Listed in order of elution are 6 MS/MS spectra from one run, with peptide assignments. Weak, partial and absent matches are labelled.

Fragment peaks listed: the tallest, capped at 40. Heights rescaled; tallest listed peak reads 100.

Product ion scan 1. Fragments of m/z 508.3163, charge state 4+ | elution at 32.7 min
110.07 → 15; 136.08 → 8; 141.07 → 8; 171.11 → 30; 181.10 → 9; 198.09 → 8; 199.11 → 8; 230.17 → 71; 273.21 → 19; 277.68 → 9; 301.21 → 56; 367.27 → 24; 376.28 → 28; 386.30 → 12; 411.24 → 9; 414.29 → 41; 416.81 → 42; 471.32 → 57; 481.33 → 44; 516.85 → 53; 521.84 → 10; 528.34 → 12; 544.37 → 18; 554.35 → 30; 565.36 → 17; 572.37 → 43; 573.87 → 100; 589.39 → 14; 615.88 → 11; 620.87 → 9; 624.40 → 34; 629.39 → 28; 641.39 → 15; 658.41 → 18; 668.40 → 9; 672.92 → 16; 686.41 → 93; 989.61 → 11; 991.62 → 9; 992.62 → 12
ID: [TMT6plex]-ALGTNPTNAEVK[TMT6plex]K[TMT6plex]
Match confidence: 99%
Error: +10.9 ppm
Explained intensity: 83%
Bond coverage: 12 of 12
Assigned peaks: int. LG 171.11 | int. PT-H2O 181.10 | int. PT 199.11 | intact tag 230.17 | a1 273.21 | b1 301.21 | y2++ 367.27 | y1 376.28 | a2 386.30 | b2 414.29 | y3++ 416.81 | b3 471.32 | y4++ 481.33 | y5++ 516.85 | a4 544.37 | b4-H2O 554.35 | y6-NH3++ 565.36 | b4 572.37 | y6++ 573.87 | y7-NH3++ 615.88 | y7++ 624.40 | a5 658.41 | b5-H2O 668.40 | y8++ 672.92 | b5 686.41

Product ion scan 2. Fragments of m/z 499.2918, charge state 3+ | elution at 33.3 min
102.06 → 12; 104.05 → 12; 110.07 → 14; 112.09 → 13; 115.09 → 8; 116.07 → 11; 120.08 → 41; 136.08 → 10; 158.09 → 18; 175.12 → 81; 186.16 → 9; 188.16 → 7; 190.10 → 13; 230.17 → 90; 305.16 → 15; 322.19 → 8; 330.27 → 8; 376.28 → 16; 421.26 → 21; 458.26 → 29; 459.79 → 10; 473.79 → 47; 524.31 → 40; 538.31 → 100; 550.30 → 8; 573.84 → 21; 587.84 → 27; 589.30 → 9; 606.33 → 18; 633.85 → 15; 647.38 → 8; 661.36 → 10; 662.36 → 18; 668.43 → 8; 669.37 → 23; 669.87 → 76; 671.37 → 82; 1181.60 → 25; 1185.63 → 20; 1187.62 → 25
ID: [TMT6plex]-GGNMK[TMT6plex]EVFR
Match confidence: 99%
Error: +10.2 ppm
Explained intensity: 52%
Bond coverage: 6 of 8
Assigned peaks: imm E 102.06 | imm M 104.05 | imm R-NH3 112.09 | imm F 120.08 | y1-NH3 158.09 | y1 175.12 | intact tag 230.17 | y2-NH3 305.16 | y2 322.19 | y3 421.26 | b3 458.26 | b5++ 473.79 | b6++ 538.31 | y4 550.30 | b7++ 587.84 | b4 589.30

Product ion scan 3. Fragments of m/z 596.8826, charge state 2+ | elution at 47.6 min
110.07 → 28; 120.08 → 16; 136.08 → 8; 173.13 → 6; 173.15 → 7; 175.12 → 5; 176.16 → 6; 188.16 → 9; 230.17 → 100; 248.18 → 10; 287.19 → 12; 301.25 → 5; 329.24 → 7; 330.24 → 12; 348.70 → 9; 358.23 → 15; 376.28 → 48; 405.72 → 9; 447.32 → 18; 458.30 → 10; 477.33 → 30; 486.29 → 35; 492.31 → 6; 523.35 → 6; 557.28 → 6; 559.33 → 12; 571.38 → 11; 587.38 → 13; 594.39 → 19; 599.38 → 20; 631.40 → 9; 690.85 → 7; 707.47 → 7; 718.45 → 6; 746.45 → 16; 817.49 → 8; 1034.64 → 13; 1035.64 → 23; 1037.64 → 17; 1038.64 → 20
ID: [TMT6plex]-GAQLFAK[TMT6plex]
Match confidence: 99%
Error: +10.5 ppm
Explained intensity: 56%
Bond coverage: 6 of 6
Assigned peaks: imm F 120.08 | intact tag 230.17 | b1 287.19 | a2 330.24 | b2 358.23 | y1 376.28 | y2 447.32 | a3 458.30 | b3 486.29 | a4 571.38 | y3 594.39 | b4 599.38 | y4 707.47 | a5 718.45 | b5 746.45 | b6 817.49

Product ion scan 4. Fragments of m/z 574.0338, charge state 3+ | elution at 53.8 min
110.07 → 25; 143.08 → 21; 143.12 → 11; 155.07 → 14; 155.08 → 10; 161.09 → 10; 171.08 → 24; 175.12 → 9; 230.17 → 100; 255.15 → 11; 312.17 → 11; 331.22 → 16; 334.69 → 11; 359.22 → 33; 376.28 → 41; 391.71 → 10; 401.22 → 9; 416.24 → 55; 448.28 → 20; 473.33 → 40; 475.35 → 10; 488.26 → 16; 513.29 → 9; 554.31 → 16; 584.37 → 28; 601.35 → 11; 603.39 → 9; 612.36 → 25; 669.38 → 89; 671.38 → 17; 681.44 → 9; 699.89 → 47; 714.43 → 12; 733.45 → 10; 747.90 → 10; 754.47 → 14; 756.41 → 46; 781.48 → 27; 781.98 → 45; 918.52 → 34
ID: [TMT6plex]-EELLC[Carbamidomethyl]LK[TMT6plex]K[TMT6plex]
Match confidence: 55%
Other candidates: [TMT6plex]-EELIC[Carbamidomethyl]LK[TMT6plex]K[TMT6plex] [35%]
The sequence fits with Ile and with Leu.
Assigned peaks (best match): intact tag 230.17 | a1 331.22 | b1 359.22 | y1 376.28 | b2 488.26 | b3 601.35 | y7++ 681.44 | b4 714.43

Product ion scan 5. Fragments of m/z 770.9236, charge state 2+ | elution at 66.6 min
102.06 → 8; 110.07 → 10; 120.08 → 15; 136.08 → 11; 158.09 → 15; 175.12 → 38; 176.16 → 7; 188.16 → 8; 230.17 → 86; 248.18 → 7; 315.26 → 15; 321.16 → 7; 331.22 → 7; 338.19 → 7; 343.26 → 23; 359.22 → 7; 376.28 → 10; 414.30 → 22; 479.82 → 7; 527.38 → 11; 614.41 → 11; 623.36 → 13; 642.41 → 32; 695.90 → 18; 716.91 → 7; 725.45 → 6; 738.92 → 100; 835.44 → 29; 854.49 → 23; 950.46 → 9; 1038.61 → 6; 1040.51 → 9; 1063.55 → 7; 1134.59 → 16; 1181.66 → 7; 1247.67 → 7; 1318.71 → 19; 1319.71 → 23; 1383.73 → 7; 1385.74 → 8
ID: [TMT6plex]-LALDM[Oxidation]EIATYR
Match confidence: 99%
Error: +10.2 ppm
Explained intensity: 73%
Bond coverage: 7 of 10
Assigned peaks: imm E 102.06 | imm Y 136.08 | y1-NH3 158.09 | y1 175.12 | intact tag 230.17 | a1 315.26 | y2-NH3 321.16 | y2 338.19 | b1 343.26 | b2 414.30 | b3 527.38 | a4 614.41 | y5 623.36 | b4 642.41 | b5-CH4SO 725.45 | parent-CH4SO++ 738.92 | y7-CH4SO 835.44 | b6-CH4SO 854.49 | y8-CH4SO 950.46 | b8-CH4SO 1038.61 | y9-CH4SO 1063.55 | y10-CH4SO 1134.59

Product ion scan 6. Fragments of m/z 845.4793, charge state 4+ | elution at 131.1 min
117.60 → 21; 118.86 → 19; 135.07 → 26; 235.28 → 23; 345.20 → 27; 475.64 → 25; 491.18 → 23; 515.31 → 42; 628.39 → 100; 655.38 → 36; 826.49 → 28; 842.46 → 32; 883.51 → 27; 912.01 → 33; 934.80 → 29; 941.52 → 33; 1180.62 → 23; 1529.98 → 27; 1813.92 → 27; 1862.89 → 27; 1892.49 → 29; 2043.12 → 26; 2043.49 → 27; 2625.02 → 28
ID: [TMT6plex]-DGLLPTGLGQQLLEAQVASGFLVNPLTNQR
Match confidence: 60%
Other candidates: none of these [40%]
Assigned peaks: b1 345.20 | b3 515.31 | b4 628.39 | b6 826.49 | y7 842.46 | b7 883.51 | y8 941.52

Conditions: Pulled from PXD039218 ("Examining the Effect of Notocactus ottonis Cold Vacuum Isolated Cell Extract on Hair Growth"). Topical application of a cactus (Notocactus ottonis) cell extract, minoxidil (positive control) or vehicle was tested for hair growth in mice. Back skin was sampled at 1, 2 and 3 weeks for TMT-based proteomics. Recorded for this sample: organism: Mus musculus; material: skin; treatment: vehicle (propylene glycol, ethanol, water); time: 1 week; fraction: 4. Digestion of the proteins employed trypsin. Instrument: Q Exactive; fragmentation: HCD.